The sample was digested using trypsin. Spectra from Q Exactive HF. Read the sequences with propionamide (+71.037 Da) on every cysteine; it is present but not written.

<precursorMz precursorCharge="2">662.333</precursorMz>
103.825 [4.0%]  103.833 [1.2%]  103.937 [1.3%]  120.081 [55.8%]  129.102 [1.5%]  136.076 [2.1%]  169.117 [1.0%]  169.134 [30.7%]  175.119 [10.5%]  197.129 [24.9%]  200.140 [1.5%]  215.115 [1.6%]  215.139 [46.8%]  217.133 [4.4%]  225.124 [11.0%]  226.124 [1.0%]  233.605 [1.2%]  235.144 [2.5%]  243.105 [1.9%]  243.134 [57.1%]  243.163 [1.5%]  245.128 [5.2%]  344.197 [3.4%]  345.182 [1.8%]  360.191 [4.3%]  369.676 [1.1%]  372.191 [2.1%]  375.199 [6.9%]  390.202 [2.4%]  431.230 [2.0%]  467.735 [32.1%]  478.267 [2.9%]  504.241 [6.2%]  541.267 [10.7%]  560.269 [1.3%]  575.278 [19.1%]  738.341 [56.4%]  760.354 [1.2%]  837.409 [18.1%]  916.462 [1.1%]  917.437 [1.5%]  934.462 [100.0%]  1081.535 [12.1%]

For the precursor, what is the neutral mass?
1322.651 Da, which is the difference m/z − 1.00728 multiplied by 2.

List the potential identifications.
{"ELFPVYAEAER": 0.99}

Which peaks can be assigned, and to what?
934.462 = y8, 243.134 = b2, 738.341 = y6, 120.081 = imm. F, 215.139 = a2, 467.735 = y8²⁺, 169.134 = internal PV-CO, 197.129 = internal PV, 575.278 = y5, 837.409 = y7, 1081.535 = y9, 225.124 = b2-H2O, 541.267 = y9²⁺, 175.119 = y1, 375.199 = y3, 504.241 = y4, 245.128 = internal FP, 217.133 = internal FP-CO, 360.191 = internal PVY, 344.197 = internal FPV, 390.202 = b3, 372.191 = b3-H2O, 136.076 = imm. Y, 431.230 = internal PVYA, 917.437 = y8-NH3, 560.269 = internal PVYAE, 369.676 = y6²⁺, 226.124 = b2-H2O+i

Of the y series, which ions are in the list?
y1, y3, y4, y5, y6, y7, y8 and y9.

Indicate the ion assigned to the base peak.
The peak at m/z 934.462 comes from y8, that is, the last 8 residues (PVYAEAER), charge 1+.

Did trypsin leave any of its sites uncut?
The peptide contains none.

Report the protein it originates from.
2-amino-3-carboxymuconate-6-semialdehyde decarboxylase (ACMSD, Q0II68), residues 156 to 166.